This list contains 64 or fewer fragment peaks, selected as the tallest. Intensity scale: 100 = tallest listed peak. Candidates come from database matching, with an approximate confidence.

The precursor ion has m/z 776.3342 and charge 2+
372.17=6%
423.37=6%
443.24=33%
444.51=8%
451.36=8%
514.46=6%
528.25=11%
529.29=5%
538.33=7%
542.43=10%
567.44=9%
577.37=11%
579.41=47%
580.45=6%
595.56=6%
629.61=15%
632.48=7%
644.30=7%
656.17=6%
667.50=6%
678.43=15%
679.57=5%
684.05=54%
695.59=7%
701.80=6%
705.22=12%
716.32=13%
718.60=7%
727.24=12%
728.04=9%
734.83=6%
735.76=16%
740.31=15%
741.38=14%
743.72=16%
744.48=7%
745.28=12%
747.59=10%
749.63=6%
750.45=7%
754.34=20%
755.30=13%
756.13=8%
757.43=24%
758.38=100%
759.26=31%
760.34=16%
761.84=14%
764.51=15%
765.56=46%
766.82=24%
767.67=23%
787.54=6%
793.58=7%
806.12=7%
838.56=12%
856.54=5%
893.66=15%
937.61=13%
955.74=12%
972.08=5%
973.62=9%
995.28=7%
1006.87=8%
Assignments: {"y3": 451.36, "y4": 579.41, "y5": 678.43, "y6": 765.56, "y7": 893.66, "b7": 787.54, "b9": 973.62, "b5-H2O": 528.25, "b8-H2O": 856.54, "b5-H2O iso1": 529.29, "y4 iso1": 580.45, "y5 iso1": 679.57}
Sequence: EADDDLQSVQEM(ox)R, probability 0.99
Chemical formula: C60H98N18O28S | Explained intensity: 20% | Cleavages seen: 5 of 12 | Neutral mass: 1550.654 Da | Order not shown by the fragments: E1-L6, E11-R13

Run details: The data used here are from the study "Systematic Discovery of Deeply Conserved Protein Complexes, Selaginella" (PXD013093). The sample was prepared from Selaginella moellendorffii. Conditions of this sample: run type: fraction series; material: green tissue; extract: native protein extract, size exclusion chromatography; fraction: SEC fraction 03. Protease: trypsin. Data were collected on Orbitrap Fusion Lumos. Fragment tolerance: 0.5 m/z.